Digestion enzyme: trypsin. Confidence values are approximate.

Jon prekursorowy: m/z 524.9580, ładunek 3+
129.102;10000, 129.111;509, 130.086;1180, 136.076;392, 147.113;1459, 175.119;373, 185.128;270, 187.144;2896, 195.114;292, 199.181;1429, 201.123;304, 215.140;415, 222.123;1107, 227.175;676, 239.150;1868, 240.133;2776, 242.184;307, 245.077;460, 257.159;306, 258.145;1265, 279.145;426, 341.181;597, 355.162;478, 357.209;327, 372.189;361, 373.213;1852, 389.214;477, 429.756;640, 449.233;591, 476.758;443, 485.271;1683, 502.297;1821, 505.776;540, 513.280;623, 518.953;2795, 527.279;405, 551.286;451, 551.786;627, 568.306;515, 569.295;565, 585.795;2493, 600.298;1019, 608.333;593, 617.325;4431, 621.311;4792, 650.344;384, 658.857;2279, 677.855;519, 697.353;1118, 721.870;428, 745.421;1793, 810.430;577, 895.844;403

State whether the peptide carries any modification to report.
No, there is none to report.

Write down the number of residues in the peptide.
13 residues in total.

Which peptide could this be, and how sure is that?
1. QKTIDELKDLNQK | 99%

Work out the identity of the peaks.
mz,ion
147.113,y1
389.214,y3
502.297,y4
617.325,y5
745.421,y6
373.213,y6(2+)
429.756,y7(2+)
551.786,y9(2+)
608.333,y10(2+)
658.857,y11(2+)
257.159,b2
129.102,y1-H2O
130.086,y1-NH3
258.145,y2-NH3
372.189,y3-NH3
485.271,y4-NH3
600.298,y5-NH3
650.344,y11-NH3(2+)
239.150,b2-H2O
240.133,b2-NH3
341.181,b3-NH3
568.306,b5-H2O
569.295,b5-NH3
697.353,b6-H2O
810.430,b7-H2O
527.279,b9-H2O(2+)
518.953,parent-H2O(3+)
187.144,internal TI-CO
215.140,internal TI
242.184,internal LK
245.077,internal DE

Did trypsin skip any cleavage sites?
n = 2; after K2 and K8.

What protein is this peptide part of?
Kinesin heavy chain isoform 5A (KIF5A, Q12840), residues 725 to 737.